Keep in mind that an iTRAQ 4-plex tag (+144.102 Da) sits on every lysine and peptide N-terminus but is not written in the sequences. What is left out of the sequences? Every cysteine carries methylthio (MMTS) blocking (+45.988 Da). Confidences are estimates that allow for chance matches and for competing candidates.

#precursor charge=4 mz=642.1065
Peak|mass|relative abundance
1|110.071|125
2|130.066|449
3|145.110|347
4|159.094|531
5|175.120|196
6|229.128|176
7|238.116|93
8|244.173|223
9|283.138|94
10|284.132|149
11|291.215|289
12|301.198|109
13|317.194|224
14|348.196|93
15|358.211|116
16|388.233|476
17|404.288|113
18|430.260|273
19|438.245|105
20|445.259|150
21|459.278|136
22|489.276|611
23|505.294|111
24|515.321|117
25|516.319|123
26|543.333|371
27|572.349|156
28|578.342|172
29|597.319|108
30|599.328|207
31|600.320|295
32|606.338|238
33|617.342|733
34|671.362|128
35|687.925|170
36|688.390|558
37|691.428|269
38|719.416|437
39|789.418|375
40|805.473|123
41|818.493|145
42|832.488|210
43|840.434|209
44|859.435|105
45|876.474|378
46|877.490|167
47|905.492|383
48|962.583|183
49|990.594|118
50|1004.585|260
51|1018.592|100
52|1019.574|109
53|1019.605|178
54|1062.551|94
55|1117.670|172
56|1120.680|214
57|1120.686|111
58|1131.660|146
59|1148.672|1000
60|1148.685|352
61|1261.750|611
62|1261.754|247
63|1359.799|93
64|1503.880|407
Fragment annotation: 175.120 y1; 317.194 y3; 388.233 y4; 489.276 y5; 617.342 y6; 789.418 y8; 1062.551 y10; 430.260 b2; 543.333 b3; 1148.672 b7; 1261.754 b8; 687.925 b9 2+; 1503.880 b10; 229.128 y2-NH3; 599.328 y6-H2O; 600.320 y6-NH3; 859.435 y9-NH3; 1131.660 b7-NH3; 1120.680 a7; 572.349 int KGEI; 606.338 int FKGE; 159.094 immonium W; 145.110 tag ion
Matches:
* VWIFKGEILEWSTAQTAAAR (confident)
Monoisotopic mass: 2564.3995 Da | Mass error: -1.0 ppm | Backbone bonds with an ion: 12 of 19 | Protein: Small ribosomal subunit protein uS3 (rpsC, A0A2W1K6P6) | Taxon: Acidithiobacillus ferrooxidans

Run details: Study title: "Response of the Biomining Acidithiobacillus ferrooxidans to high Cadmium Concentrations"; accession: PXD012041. The sample was prepared from Acidithiobacillus ferrooxidans ATCC 53993. Conditions of this sample: strain: ATCC 53993; material: cells; itraq mix: control (114), adapted to 100 mM CdSO4 (115), 60 min shock in 75 mM CdSO4 (116). For digestion, trypsin was used. Source instrument: TripleTOF 5600.